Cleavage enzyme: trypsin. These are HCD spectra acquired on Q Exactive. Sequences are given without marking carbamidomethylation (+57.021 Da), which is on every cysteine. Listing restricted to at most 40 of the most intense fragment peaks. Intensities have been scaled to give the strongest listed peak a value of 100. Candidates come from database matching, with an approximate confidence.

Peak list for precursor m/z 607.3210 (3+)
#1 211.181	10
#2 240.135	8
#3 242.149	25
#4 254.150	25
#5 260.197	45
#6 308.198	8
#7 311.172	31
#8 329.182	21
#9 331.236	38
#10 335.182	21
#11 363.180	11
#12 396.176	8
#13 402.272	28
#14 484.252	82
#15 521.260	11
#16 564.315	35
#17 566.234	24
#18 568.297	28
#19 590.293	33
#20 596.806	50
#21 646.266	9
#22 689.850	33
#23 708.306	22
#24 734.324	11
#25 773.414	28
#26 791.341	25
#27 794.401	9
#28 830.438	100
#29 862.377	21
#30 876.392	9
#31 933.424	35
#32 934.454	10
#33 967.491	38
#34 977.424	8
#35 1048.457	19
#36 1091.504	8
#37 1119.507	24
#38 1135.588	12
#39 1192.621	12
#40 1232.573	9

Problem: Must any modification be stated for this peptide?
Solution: No modifications to list.

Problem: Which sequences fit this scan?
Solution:
1. GIASLWGPAHGGANEAALK [almost certain, 99%]

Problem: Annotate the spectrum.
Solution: 260.197 [y(2)], 331.236 [y(3)], 402.272 [y(4)], 773.414 [y(8)], 830.438 [y(9)], 967.491 [y(10)], 484.252 [y(10)++], 1135.588 [y(12)], 568.297 [y(12)++], 1192.621 [y(13)], 596.806 [y(13)++], 689.850 [y(14)++], 242.149 [b(3)], 329.182 [b(4)], 311.172 [b(4)-H2O], 363.180 [internal GPAH]

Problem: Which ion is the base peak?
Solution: That peak, m/z 830.438, is y(9): the last 9 residues (GGANEAALK), charge 1+.